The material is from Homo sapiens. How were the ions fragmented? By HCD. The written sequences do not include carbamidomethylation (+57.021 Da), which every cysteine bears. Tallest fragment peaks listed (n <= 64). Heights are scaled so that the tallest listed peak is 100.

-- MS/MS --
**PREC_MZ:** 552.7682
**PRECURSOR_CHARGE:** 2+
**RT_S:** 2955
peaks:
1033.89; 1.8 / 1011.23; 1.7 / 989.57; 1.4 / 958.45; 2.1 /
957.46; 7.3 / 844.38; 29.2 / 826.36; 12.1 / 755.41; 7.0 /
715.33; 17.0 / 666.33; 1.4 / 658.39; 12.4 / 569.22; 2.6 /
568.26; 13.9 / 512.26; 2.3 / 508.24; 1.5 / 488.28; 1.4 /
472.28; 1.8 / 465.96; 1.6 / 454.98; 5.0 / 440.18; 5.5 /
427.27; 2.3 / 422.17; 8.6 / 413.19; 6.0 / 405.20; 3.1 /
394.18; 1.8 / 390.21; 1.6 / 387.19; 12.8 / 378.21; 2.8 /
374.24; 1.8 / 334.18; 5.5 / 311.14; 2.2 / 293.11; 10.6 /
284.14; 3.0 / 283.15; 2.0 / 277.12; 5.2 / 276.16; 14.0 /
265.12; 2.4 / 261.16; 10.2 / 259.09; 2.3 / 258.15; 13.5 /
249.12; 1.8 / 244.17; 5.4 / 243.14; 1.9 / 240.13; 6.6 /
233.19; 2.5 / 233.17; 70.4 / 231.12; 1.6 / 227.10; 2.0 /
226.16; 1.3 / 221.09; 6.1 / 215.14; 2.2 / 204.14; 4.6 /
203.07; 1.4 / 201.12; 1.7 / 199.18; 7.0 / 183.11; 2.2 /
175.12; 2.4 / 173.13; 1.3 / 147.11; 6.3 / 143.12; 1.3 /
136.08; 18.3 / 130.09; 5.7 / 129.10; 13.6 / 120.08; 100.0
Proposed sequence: FLEFYEEK
Estimated confidence: 99%
PTMs: none | Formula: C54H73N9O16 | Monoisotopic mass: 1103.5175 Da | Explained intensity: 76%
Ions assigned:
mz,ion
147.11,y1
276.16,y2
405.20,y3
568.26,y4
715.33,y5
844.38,y6
957.46,y7
261.16,b2
390.21,b3
129.10,y1-H2O
130.09,y1-NH3
258.15,y2-H2O
387.19,y3-H2O
826.36,y6-H2O
233.17,a2
215.14,LE-CO internal
243.14,LE internal
249.12,EF-CO internal
259.09,EE internal
265.12,YE-CO internal
277.12,EF internal
283.15,FY-CO internal
293.11,YE internal
311.14,FY internal
440.18,EFY internal
120.08,immonium F
136.08,immonium Y